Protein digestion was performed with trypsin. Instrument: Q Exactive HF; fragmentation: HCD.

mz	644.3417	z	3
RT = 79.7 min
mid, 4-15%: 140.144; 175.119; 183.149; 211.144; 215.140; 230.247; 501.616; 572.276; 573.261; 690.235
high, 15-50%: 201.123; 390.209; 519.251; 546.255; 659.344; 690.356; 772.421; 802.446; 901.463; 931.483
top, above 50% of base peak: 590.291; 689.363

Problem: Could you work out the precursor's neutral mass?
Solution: Evaluating 3 × (m/z − 1.00728) gives 1930.003 Da.

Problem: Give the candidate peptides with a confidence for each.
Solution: EVPLYGDLLELVAETNR
Confidence in the match: 0.99

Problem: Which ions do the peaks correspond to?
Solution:
y1	175.12
y3	390.21
y4	519.25
y5	590.29
y6	689.36
y7	802.45
y8	931.48
b6	659.34
y5-H2O	572.28
y5-NH3	573.26
a2	201.12
PL-CO internal	183.15
PL internal	211.14
PLYGD internal	546.26

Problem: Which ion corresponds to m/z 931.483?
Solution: The signal at m/z 931.483 corresponds to y8, namely the last 8 residues (ELVAETNR), charge 1+.

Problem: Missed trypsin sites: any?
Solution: There are none.

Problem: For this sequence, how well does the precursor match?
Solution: Calculated m/z: 644.3422; error: -0.8 ppm.